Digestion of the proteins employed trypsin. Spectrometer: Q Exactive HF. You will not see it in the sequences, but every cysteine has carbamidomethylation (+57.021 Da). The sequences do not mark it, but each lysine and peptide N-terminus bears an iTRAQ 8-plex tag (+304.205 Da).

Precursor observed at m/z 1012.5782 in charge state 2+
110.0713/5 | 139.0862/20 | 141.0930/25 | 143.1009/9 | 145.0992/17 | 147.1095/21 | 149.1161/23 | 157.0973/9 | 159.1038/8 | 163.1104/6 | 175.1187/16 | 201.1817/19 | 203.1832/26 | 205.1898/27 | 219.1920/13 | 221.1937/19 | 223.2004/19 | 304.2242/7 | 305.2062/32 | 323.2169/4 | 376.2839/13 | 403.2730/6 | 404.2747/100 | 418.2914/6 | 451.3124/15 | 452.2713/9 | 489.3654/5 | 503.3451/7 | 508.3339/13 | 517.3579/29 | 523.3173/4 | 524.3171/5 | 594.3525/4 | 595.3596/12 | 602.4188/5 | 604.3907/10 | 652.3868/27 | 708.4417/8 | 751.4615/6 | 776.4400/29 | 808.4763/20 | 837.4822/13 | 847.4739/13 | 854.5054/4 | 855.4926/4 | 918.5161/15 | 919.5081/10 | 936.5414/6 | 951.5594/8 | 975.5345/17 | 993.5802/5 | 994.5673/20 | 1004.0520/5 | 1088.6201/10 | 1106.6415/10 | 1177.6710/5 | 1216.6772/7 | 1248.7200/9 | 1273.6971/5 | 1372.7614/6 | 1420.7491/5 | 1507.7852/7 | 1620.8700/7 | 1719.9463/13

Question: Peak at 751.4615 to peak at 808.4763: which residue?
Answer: Delta = 57.0148; match: glycine (G) (residue mass 57.0215).

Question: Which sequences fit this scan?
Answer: {"VLSGDAAGLQGVGSGK": "99%"}

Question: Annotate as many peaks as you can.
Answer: 157.0973 internal-GV, 376.2839 a1, 404.2747 b1, 451.3124 y1, 489.3654 a2, 508.3339 y2, 517.3579 b2, 595.3596 y3, 604.3907 b3, 652.3868 y4, 751.4615 y5, 776.4400 b5, 808.4763 y6, 847.4739 b6, 918.5161 b7, 919.5081 y7-NH3, 936.5414 y7, 975.5345 b8, 1004.0520 p-NH3 2+, 1088.6201 b9, 1106.6415 y9, 1177.6710 y10, 1216.6772 b10, 1248.7200 y11, 1273.6971 b11, 1372.7614 b12, 1420.7491 y13, 1507.7852 y14, 1620.8700 y15

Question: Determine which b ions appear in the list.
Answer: b1, b2, b3, b5, b6, b7, b8, b9, b10, b11 and b12.